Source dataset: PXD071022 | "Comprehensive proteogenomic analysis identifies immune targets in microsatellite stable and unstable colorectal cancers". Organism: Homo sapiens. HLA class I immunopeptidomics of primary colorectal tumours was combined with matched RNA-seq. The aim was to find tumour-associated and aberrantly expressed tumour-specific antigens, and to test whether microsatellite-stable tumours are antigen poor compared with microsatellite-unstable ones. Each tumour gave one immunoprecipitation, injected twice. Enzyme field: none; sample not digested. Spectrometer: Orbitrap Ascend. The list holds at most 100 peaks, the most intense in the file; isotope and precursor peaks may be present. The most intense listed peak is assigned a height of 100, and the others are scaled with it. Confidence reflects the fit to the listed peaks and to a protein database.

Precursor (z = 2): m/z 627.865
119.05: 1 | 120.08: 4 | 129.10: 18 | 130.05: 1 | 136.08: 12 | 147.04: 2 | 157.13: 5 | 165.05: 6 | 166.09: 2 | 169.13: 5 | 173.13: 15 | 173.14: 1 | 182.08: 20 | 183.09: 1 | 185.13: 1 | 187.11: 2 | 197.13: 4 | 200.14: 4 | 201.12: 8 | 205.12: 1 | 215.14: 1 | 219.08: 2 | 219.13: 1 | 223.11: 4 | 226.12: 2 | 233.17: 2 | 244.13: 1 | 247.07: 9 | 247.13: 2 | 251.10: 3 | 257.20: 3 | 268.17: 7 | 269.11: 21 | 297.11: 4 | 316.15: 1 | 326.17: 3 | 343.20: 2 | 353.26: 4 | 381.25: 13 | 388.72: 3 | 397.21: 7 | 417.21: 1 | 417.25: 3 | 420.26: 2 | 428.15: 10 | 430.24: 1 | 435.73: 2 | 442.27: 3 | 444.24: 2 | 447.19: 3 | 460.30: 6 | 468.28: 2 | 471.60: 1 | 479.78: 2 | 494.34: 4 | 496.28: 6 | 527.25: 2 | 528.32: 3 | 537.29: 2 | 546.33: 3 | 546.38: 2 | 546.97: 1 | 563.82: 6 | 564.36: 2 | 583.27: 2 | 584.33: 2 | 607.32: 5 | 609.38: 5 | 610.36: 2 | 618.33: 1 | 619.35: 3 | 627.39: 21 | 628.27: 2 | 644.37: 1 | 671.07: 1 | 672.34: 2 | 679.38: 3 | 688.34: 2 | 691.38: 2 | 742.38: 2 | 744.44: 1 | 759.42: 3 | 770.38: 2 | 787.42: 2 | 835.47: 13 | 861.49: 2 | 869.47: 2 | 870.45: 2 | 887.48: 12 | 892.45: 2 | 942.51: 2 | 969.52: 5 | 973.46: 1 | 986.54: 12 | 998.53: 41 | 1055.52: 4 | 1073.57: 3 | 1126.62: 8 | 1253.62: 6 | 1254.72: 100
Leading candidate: KKYGVDLIRY (confidence 0.99)
Formula: C59H95N15O15 | Theoretical neutral mass: 1253.7132 Da | Explained intensity: 39% | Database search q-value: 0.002 | Protein: WD repeat-containing protein 82 (WDR82, Q6UXN9) | Protein positions: 62-71 | Organism: Homo sapiens
Assignments: 1254.72 [precursor+], 998.53 [y8+], 182.08 [y1+], 835.47 [y7+], 136.08 [immonium Y], 1126.62 [y9+], 563.82 [y9++], 528.32 [b9-H2O++], 679.38 [y5+], 257.20 [b2+], 619.35 [precursor-NH3++], 420.26 [b3+], 564.36 [y4+], 691.38 [b6+], 183.09 [y1+ 13C]
Probably co-isolated: AKFLGNQQVSY, 2+, precursor 627.83. Ions: 200.14 [b2+], 269.11 [y2+], 759.42 [b7+], 887.48 [b8+], 986.54 [b9+], 1055.52 [y9+], 1073.57 [b10+]